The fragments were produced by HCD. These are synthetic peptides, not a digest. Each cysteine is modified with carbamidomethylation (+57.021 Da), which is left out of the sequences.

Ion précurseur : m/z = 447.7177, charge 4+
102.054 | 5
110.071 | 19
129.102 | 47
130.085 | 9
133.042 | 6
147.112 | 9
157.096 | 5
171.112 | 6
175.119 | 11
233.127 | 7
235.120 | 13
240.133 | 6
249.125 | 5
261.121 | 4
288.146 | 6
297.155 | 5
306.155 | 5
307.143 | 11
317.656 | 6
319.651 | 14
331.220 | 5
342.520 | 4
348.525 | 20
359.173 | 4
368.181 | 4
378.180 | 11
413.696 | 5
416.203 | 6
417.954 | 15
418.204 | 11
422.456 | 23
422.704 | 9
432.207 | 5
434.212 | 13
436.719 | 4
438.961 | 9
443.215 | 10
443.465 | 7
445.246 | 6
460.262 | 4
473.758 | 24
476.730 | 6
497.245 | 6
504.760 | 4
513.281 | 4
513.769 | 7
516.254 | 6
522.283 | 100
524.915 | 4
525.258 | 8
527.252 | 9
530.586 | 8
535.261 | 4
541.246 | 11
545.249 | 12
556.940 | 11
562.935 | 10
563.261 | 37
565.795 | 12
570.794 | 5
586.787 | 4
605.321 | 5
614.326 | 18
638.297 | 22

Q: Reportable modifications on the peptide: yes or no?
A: No modification to report.

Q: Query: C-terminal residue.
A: Lysine, symbol K.

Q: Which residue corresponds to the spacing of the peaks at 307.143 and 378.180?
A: Gap 71.037: alanine (A), residue mass 71.037.

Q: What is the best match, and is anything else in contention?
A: TPQRDHTGEKPYACK
Confidence in the match: 0.99
Next best: none

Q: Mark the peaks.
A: y1+ +K at 147.112; y2+ +C at 307.143; y3+ +A at 378.180; y4+ +Y at 541.246; y5+ +P at 638.297; y5++ at 319.651; y8++ +GEK at 476.730; y9++ +T at 527.252; y13+++ at 530.586; y14+++ +P at 562.935; y14++++ at 422.456; b6++ at 368.181; y1-H2O+ at 129.102; y1-NH3+ at 130.085; y10-H2O++ at 586.787; b6-H2O++ at 359.173; a2+ at 171.112; prec-H2O++++ at 443.215; prec-NH3++++ at 443.465; internal-PQRD at 497.245; imm. E at 102.054; imm. H at 110.071; imm. C(cam) at 133.042; y14++++ isotope at 422.704